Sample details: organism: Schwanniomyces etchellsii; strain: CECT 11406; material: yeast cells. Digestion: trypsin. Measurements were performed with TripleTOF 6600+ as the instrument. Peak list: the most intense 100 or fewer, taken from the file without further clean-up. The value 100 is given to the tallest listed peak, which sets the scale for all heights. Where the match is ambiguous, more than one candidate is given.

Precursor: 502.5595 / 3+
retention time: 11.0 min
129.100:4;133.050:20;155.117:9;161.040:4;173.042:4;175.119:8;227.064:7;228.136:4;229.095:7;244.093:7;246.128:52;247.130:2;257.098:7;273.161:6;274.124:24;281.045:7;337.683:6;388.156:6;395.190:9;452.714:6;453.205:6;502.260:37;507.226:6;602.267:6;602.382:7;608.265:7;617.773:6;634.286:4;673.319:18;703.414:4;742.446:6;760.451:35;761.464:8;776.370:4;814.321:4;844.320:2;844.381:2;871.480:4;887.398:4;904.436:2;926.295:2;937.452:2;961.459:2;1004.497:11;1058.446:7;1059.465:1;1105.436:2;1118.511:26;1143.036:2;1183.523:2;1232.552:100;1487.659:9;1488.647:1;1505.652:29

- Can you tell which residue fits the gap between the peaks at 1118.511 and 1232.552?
  The interval measures 114.041 and matches asparagine (N), residue mass 114.043.

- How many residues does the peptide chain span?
  The peptide is 12 residues long.

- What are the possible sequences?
  C[Carbamidomethyl]LNDVDDEVRDR
Certainty: 0.99
Other possibilities: none

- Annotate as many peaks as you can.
  * 175.119 = y_1
* 273.161 = y_4^2+
* 337.683 = y_5^2+
* 395.190 = y_6^2+
* 452.714 = y_7^2+
* 1118.511 = y_9
* 1232.552 = y_10
* 673.319 = y_11^2+
* 274.124 = b_2
* 602.267 = b_5
* 887.398 = y_7-NH3
* 608.265 = y_10-NH3^2+
* 814.321 = b_7-H2O
* 246.128 = a_2
* 228.136 = int. LN
* 247.130 = a_2 isotope

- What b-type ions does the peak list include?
  b2 and b5.

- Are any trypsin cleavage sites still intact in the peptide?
  1: after R10.